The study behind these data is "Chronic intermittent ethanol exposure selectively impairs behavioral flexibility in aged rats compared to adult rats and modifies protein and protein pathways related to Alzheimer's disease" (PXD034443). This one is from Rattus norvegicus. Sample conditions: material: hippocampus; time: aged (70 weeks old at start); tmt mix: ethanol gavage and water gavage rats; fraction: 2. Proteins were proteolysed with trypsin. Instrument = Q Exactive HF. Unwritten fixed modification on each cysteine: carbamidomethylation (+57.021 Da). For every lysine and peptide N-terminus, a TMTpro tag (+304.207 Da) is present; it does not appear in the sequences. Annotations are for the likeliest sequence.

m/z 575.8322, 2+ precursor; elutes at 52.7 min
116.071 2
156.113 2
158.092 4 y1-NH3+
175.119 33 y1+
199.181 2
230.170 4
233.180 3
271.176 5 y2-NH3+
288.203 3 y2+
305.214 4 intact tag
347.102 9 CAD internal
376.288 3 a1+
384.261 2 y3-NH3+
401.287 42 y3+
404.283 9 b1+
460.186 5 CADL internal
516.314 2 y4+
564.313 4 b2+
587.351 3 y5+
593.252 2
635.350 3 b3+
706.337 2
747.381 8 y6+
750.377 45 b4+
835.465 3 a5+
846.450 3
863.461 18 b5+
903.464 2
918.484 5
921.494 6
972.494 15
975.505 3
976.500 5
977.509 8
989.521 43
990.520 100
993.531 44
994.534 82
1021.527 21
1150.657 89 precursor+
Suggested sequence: VCADLIR - 99%
Modified residues: only the fixed ones; Precursor neutral mass: 1149.650 Da; Residues whose order the peaks leave open: none